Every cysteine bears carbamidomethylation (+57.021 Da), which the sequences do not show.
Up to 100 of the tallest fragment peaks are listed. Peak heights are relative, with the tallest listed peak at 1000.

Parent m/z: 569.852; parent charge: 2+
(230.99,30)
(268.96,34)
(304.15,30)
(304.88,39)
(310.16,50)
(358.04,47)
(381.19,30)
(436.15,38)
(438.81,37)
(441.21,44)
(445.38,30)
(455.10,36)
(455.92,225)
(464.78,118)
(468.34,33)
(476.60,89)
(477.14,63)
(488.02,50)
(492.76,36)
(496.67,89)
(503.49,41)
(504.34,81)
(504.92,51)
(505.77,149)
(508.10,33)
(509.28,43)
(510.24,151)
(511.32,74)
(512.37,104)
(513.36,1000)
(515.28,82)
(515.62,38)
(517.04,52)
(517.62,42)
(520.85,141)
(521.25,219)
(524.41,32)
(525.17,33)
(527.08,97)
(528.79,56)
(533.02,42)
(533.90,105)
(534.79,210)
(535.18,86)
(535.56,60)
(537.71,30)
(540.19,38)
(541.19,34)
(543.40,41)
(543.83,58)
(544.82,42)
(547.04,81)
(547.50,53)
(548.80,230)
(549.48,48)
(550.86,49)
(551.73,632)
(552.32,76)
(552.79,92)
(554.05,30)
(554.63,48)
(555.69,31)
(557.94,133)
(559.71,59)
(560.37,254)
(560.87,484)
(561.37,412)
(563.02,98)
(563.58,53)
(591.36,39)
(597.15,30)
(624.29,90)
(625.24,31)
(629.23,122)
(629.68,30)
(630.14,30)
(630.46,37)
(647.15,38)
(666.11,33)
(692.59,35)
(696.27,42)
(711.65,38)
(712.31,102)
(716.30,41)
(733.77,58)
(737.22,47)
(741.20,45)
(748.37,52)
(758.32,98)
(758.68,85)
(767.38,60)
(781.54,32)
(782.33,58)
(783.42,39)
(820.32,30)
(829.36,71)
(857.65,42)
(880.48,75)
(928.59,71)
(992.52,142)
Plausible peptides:
  IPAVQDLVRK (confidence 0.99)
Molecular formula: C51H91N15O14; Theoretical neutral mass: 1137.6870 Da; Bond coverage: 7 of 9; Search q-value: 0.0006
Peak assignments:
515.28 → y4
758.32 → y6
928.59 → y8
464.78 → y8^2
513.36 → y9^2
381.19 → b4
509.28 → b5
624.29 → b6
737.22 → b7
992.52 → b9
560.87 → precursor-H2O^2
625.24 → b6 iso1

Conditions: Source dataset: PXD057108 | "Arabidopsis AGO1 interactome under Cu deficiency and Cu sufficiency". The sample comes from Arabidopsis thaliana. The digesting enzyme was trypsin. Note that the data were acquired on Orbitrap Fusion with CID fragmentation. Expect fragment mass errors of up to 0.5 m/z.